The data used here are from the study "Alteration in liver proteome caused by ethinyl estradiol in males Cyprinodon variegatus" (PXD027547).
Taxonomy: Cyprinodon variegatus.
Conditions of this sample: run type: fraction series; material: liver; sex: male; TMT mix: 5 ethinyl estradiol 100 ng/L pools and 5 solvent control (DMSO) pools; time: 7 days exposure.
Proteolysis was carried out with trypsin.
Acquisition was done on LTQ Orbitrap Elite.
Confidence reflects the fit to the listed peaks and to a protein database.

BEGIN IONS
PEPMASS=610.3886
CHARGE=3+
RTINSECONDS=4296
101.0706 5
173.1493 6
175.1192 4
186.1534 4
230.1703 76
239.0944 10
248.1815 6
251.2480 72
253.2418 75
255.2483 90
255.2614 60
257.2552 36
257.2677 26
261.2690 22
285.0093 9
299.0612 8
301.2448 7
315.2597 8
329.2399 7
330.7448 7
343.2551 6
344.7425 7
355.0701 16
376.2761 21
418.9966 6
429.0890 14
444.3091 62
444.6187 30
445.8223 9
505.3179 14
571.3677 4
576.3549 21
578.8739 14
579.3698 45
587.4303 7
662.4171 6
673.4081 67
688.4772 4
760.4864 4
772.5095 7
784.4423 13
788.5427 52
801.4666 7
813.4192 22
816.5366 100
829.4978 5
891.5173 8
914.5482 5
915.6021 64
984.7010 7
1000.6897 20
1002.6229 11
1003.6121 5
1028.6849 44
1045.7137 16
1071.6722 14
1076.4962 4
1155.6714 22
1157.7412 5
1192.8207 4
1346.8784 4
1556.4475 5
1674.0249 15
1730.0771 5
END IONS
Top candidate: (tmt)-K(tmt)TQVLQPAEK(tmt) - 0.99
Modifications: a TMT 6/10/11-plex tag on the N-terminus, a TMT 6/10/11-plex tag on K1 and a TMT 6/10/11-plex tag on K10
Theoretical neutral mass: 1828.1391 Da
From protein: AFG3-like AAA ATPase 1 (A0A3Q2EE21)
Species: Cyprinodon variegatus
Precursor neutral mass: 1828.144 Da
Order taken from the database: none
Peaks accounted for: 376.2761 y1, 505.3179 y2, 576.3549 y3, 673.4081 y4, 801.4666 y5, 914.5482 y6, 587.4303 b1, 688.4772 b2, 344.7425 b2²⁺, 816.5366 b3, 915.6021 b4, 1028.6849 b5, 578.8739 b6²⁺, 784.4423 y5-NH3, 788.5427 a3, 1000.6897 a5, 101.0706 imm(Q), 230.1703 intact tag